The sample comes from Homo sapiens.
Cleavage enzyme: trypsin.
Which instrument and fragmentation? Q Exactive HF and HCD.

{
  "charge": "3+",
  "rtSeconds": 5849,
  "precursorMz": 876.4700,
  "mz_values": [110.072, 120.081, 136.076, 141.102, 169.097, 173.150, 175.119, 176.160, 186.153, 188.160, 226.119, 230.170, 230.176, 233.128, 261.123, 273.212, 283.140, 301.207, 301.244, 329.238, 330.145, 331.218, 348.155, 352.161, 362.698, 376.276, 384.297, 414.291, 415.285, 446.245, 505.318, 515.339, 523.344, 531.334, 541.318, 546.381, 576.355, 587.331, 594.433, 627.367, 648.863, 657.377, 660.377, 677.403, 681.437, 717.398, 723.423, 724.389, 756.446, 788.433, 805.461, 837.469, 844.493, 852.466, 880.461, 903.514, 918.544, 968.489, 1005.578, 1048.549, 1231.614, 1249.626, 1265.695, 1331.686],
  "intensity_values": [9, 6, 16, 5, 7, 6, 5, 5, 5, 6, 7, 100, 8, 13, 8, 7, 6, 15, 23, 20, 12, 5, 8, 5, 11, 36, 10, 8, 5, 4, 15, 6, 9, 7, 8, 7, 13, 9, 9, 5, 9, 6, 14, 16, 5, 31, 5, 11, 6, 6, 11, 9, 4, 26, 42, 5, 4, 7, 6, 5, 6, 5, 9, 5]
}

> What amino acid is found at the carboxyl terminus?
The residue is lysine (K).

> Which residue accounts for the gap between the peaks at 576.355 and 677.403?
The separation is 101.048, consistent with threonine (T) at residue mass 101.048.

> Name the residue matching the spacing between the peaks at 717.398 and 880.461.
Here the gap is 163.063, a match for tyrosine (Y) with its residue mass of 163.063.

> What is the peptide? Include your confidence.
#1 [TMT6plex]-TSLEGYPAGGSLPYSIQTAEK[TMT6plex]	99%

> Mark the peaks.
376.28 is y1+ +K[TMT6plex] | 505.32 is y2+ +E | 576.36 is y3+ +A | 677.40 is y4+ +T | 805.46 is y5+ +Q | 918.54 is y6+ +I | 1005.58 is y7+ +S | 1265.70 is y9+ +PY | 331.22 is b1+ +[TMT6plex]-T | 531.33 is b3+ +SL | 660.38 is b4+ +E | 717.40 is b5+ +G | 880.46 is b6+ +Y | 1048.55 is b8+ +PA | 1249.63 is b11+ +GGS | 788.43 is y5-NH3+ | 1231.61 is b11-H2O+ | 852.47 is a6+ | 226.12 is internal-PAG | 283.14 is internal-PAGG | 330.15 is internal-PYS-H2O | 348.16 is internal-PYS | 136.08 is Imm-Y | 230.17 is tag ion

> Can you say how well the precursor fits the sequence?
The calculated m/z comes out at 876.4705, for an error of -0.5 ppm.

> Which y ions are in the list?
y1, y2, y3, y4, y5, y6, y7 and y9.

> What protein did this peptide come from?
Tyrosyl-DNA phosphodiesterase 1 (TDP1, Q9NUW8), residues 449 to 469.

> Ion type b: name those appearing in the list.
b1, b3, b4, b5, b6, b8 and b11.